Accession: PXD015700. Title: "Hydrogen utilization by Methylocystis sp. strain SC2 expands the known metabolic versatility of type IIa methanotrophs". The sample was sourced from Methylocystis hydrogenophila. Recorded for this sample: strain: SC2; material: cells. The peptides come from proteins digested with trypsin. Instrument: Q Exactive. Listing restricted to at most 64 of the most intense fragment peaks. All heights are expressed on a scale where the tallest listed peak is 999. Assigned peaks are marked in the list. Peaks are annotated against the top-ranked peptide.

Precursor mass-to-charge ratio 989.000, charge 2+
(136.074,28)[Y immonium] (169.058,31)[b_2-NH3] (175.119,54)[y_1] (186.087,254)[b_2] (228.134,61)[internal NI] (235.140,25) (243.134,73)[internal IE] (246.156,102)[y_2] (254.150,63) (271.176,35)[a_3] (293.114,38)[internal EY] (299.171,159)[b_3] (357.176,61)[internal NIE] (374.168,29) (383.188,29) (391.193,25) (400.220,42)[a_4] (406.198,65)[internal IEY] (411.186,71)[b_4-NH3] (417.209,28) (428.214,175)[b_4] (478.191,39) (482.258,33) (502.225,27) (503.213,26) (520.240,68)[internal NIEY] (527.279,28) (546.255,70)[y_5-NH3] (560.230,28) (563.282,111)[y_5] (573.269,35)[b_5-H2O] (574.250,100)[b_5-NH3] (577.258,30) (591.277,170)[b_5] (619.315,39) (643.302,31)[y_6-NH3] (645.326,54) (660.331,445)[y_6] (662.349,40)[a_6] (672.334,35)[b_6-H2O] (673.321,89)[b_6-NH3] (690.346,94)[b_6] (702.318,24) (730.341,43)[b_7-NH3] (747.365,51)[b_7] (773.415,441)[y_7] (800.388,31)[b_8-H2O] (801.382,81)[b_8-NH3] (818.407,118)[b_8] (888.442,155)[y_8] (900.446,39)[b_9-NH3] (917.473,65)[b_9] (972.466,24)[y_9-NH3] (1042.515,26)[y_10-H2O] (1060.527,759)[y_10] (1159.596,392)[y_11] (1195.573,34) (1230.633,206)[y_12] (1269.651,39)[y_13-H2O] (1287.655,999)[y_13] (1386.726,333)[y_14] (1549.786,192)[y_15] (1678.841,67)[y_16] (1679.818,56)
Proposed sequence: ANIEYVGAVATDLPSTEAR
Reliability: 0.99
Elemental formula: C85H137N23O31; Theoretical neutral mass: 1975.9851 Da; Intensity explained: 91%; Observed mass: 1975.985 Da; Order not shown by the fragments: A1-N2, A10-T11, S15-E17